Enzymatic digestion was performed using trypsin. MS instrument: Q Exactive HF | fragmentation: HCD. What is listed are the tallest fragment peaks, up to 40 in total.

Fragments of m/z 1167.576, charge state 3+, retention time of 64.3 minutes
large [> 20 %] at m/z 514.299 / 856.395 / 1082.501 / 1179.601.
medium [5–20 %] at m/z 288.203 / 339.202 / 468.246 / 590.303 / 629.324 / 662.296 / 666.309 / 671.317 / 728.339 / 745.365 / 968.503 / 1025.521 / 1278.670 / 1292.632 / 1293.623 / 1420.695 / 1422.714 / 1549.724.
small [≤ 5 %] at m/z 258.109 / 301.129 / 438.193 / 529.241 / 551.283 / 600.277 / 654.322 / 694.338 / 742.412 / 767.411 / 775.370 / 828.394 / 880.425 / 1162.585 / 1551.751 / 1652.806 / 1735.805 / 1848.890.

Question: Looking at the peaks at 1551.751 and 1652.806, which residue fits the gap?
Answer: The gap amounts to 101.055; the matching residue is threonine (T) at residue mass 101.048.

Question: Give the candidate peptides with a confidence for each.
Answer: {"HYIDAAGQPEPIQEWLTEGSVPGGPELDPELR": "very high"}

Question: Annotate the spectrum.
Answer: 258.109: int(QE), 288.203: y2, 301.129: b2, 339.202: int(PIQ), 468.246: int(EPIQ), 514.299: y4, 529.241: b4, 551.283: int(PGGPEL), 590.303: y11^2, 600.277: b5, 629.324: y5, 654.322: int(PIQEW), 671.317: b6, 694.338: int(PEPIQE), 728.339: b7, 742.412: y6, 767.411: int(PIQEWL), 775.370: b14^2, 828.394: a8, 856.395: b8, 968.503: y8, 1025.521: y9, 1082.501: b10, 1162.585: y11-NH3, 1179.601: y11, 1278.670: y12, 1292.632: b12, 1420.695: b13, 1422.714: y14, 1549.724: b14, 1551.751: y15, 1652.806: y16, 1735.805: b15, 1848.890: b16

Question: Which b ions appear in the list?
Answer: b2, b4, b5, b6, b7, b8, b10, b12, b13, b14, b15 and b16.

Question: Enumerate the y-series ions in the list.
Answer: y2, y4, y5, y6, y8, y9, y11, y12, y14, y15 and y16.